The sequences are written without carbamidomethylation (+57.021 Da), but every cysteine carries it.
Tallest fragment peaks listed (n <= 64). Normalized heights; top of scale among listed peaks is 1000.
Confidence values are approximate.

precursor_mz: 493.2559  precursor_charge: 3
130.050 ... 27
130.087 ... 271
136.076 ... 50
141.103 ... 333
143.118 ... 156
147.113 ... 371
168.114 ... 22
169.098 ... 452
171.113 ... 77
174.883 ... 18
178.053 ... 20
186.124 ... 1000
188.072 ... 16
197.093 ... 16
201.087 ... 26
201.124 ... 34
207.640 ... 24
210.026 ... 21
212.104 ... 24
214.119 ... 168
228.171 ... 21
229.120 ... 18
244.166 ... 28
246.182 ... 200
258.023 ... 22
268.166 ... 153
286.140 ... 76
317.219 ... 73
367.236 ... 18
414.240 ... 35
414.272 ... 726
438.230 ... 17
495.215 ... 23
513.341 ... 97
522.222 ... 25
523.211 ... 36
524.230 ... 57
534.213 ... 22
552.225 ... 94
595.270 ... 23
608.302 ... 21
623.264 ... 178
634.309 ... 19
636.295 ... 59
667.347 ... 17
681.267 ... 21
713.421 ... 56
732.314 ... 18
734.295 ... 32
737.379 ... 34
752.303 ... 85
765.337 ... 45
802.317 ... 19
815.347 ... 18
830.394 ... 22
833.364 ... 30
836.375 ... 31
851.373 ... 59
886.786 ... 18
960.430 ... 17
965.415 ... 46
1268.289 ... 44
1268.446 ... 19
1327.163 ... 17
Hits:
1. NVGLDIEAEVPAVK + an aluminium ion in place of three protons (+23.958 Da) (site open) (prob. 90%)
Protein: T-complex protein 1 subunit theta (CCT8, P50990)
Location: 477-490
Taxon: Homo sapiens
Observed mass: 1476.746 Da
Peak assignments: y1-NH3 130.09, int(PA-CO) 141.10, int(GL-CO) 143.12, y1 147.11, int(PA) 169.10, int(GL) 171.11, a2 186.12, b2-NH3 197.09, int(EA) 201.09, int(EV-CO) 201.12, y4^2 207.64, b2 214.12, y2-H2O 228.17, int(EV) 229.12, y2 246.18, int(VPA) 268.17, y3 317.22, int(VPAV) 367.24, y4 414.27, a5 495.22, y5 513.34, b5 523.21, a6 608.30, b6 636.30, y7 713.42, b7 765.34, b8 836.38, b9 965.42

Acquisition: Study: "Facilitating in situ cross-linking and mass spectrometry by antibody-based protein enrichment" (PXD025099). Species sampled: Homo sapiens. Experimental condition: treatment: no cross-linker; extract: anti-CCT antibody immunoprecipitation. enzyme=trypsin. The peptide ions were fragmented by HCD; the mass spectrometer was Q Exactive HF.